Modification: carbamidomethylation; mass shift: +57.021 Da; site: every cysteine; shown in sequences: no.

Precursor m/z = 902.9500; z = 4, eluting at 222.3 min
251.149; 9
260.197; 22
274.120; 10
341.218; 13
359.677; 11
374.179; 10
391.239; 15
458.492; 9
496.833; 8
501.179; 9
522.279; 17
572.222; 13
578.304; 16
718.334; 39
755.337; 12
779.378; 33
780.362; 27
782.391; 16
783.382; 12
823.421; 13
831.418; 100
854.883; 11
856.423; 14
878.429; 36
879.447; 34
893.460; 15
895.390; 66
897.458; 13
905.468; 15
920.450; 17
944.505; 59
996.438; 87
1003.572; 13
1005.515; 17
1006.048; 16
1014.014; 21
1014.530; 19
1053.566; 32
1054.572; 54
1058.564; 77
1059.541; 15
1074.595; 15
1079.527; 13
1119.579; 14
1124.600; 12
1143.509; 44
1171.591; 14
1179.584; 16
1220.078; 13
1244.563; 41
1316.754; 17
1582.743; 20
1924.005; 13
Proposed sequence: KSSQSEALLNITNN(deam)GIHFAPLQTFTDEEMMIK
Probability: 0.65
Other candidates: KSSQSEALLNITN(deam)NGIHFAPLQTFTDEEMMIK [0.15]; KSSQSEALLN(deam)ITNNGIHFAPLQTFTDEEMMIK [0.05]
Too few site-determining ions to place the modification firmly.
Taxon: Homo sapiens | Precursor neutral mass: 3607.771 Da
Matched peaks (best match): y2 = 260.20 | y3 = 391.24 | y4 = 522.28 | y6 = 780.36 | y7 = 895.39 | y8 = 996.44 | y9 = 1143.51 | y10 = 1244.56 | y13 = 1582.74 | b7 = 718.33 | b7++ = 359.68 | b8 = 831.42 | b9 = 944.51 | b10 = 1058.56 | b19++ = 1014.01 | b25+++ = 905.47 | b19-NH3++ = 1005.52 | int. IH = 251.15 | int. LLN = 341.22

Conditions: In terms of species, the sample is from Homo sapiens. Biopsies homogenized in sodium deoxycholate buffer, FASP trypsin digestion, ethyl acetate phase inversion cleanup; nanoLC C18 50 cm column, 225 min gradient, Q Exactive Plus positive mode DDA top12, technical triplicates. Sample details: material: colon mucosa biopsy (sigmoid); clinical group: healthy control; method: nanoLC C18, Q Exactive Plus, positive DDA, label-free. Note that fragmentation was by HCD.